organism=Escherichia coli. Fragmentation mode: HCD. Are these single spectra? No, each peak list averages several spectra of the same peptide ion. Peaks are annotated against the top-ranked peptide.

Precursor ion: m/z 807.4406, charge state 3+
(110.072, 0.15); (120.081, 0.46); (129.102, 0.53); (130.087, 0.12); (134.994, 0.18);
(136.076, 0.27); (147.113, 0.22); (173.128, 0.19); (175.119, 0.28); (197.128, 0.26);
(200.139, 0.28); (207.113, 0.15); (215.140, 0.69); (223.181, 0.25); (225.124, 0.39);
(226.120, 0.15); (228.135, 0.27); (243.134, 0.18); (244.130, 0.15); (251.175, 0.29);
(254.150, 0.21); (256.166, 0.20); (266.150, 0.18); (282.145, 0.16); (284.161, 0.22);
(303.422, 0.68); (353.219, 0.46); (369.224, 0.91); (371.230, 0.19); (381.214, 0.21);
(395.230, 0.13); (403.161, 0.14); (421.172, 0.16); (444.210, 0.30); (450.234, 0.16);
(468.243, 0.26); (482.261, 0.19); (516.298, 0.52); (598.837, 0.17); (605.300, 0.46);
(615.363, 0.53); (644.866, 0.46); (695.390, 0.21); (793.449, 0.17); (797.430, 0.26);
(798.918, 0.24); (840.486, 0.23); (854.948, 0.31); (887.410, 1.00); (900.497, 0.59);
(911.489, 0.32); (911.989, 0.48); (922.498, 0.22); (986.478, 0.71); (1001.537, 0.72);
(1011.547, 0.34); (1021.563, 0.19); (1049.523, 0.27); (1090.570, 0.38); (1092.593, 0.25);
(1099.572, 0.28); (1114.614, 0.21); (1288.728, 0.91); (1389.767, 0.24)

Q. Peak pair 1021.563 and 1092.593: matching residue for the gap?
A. With a residue mass of 71.037, alanine (A) matches the gap of 71.030.

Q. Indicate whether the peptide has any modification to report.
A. Modifications to report: none.

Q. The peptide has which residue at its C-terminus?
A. Lysine, written K.

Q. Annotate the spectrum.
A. 147.113: y1+, 395.230: y3+, 793.449: y7+, 922.498: y8+, 1021.563: y9+, 1092.593: y10+, 1288.728: y12+, 644.866: y12++, 1389.767: y13+, 695.390: y13++, 797.430: y15++, 854.948: y16++, 911.489: y17++, 1011.547: y19++, 243.134: b2+, 129.102: y1-H2O+, 130.087: y1-NH3+, 225.124: b2-H2O+, 282.145: b3-H2O+, 381.214: b4-H2O+, 468.243: b5-H2O+, 215.140: a2+, 226.120: int GVS-H2O, 244.130: int GVS, 421.172: int DGFT, 120.081: imm. F, 911.989: y17++ M+1

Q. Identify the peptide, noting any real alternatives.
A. ELGVSIIDGFTPVAVEGNKVTFK (very strong)